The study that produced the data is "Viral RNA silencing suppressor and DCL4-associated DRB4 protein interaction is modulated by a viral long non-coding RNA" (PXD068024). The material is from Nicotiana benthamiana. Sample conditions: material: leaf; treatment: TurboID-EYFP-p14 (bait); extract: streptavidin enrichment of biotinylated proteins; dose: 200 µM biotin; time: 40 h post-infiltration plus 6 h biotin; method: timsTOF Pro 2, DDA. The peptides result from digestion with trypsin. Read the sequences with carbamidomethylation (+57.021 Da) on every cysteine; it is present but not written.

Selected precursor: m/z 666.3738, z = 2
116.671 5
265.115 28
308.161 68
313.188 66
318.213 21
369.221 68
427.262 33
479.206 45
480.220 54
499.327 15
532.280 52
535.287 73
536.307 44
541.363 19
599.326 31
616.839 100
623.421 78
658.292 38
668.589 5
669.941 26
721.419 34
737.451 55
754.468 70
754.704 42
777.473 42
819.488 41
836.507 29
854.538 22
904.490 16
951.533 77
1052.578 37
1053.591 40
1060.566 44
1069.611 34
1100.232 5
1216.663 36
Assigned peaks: y4 (541.36), y6 +NV (754.47), y9 +TDV (1069.61), y10++ +Y (616.84), b4 (479.21), b8 (904.49), b9 +R (1060.57), y6-NH3 (737.45), y6-NH3++ (369.22), y7-NH3 (836.51), y8-NH3 (951.53), y9-NH3 (1052.58), int VNV (313.19)
Top hit: VYTDVNVLRPR (near certain)
Modifications: none
Chemical formula: C59H98N18O17
Theoretical neutral mass: 1330.7357 Da
Precursor error: -2.0 ppm
Explained intensity: 44%
Bonds covered: 7 of 10
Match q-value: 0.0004
Neutral mass: 1330.733 Da
Order taken from the database: T3-D4, N6-V7, P10-R11